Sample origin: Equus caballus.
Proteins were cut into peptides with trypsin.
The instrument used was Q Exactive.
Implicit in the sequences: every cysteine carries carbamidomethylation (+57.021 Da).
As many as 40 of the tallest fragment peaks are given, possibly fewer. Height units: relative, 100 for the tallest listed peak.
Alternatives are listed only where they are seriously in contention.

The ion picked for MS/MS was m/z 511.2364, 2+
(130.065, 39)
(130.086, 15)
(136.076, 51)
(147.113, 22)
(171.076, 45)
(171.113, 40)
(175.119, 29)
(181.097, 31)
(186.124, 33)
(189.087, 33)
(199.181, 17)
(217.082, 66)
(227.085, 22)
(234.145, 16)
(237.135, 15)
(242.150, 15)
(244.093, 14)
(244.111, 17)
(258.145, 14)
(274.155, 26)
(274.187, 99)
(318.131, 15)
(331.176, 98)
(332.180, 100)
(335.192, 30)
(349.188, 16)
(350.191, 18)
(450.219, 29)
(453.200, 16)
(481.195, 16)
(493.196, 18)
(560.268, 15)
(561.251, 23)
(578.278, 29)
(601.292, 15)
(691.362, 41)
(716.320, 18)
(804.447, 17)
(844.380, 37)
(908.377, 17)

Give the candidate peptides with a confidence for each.
LGADM(ox)EDVR [99%]

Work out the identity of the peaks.
- 171.113: b2
- 175.119: y1
- 242.150: b3
- 274.187: y2
- 601.292: y5-CH4SO
- 716.320: y6-CH4SO
- 844.380: y8-CH4SO
- 908.377: y8